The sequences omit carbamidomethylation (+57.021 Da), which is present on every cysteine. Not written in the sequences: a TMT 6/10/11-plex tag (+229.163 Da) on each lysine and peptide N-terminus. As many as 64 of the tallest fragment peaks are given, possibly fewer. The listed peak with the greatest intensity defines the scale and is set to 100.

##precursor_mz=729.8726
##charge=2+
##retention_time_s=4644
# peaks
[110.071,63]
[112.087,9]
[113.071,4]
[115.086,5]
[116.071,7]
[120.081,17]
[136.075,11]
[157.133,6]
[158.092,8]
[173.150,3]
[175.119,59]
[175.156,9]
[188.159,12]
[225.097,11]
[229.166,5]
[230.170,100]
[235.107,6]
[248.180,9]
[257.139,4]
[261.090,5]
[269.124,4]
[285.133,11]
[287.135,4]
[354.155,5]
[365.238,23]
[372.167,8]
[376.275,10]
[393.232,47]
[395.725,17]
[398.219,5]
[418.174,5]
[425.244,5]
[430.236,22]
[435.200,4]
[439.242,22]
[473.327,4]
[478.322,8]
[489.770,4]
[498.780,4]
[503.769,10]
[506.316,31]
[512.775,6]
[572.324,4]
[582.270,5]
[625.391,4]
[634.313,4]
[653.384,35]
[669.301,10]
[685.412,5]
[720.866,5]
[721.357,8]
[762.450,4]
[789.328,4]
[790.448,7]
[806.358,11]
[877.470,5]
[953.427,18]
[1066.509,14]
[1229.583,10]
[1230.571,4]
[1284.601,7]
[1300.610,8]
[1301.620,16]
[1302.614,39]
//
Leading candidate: YIFHSFMER
Probability: 99%
Calculated monoisotopic mass: 1457.7328 Da
Precursor mass error: -1.5 ppm
Matched intensity: 78%
Bonds covered: 7 of 8
Protein match: Inter-alpha-trypsin inhibitor heavy chain 4 (ITIH4, A0ABI7XZM6)
Species: Felis catus
Residues the ladder does not order: M7-E8
Marked peaks: y1 175.12; y3 435.20; y4 582.27; y5 669.30; y6 806.36; y7 953.43; y8 1066.51; b1 393.23; b2 506.32; b3 653.38; b4 790.45; b4++ 395.73; b5 877.47; b5++ 439.24; b6++ 512.78; y1-NH3 158.09; y2-NH3 287.14; y3-NH3 418.17; y6-NH3 789.33; b5-H2O++ 430.24; b6-H2O++ 503.77; a1 365.24; a2 478.32; a3 625.39; a4 762.45; precursor-H2O++ 720.87; precursor-NH3++ 721.36; int HS 225.10; int SF 235.11; int FH-CO 257.14; int ME 261.09; int FH 285.13; int FHS-H2O 354.16; int FHS 372.17; int IFH 398.22; immonium H 110.07; immonium R-NH3 112.09; immonium F 120.08; immonium Y 136.08; whole tag 230.17

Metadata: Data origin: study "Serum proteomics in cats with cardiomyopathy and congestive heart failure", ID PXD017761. The sample is from Felis catus. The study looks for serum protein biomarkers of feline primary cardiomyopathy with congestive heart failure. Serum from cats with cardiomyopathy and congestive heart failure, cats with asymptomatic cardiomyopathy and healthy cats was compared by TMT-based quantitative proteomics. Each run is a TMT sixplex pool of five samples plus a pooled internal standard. Sample conditions: material: serum. Digested with trypsin. Mass spectrometer: Q Exactive.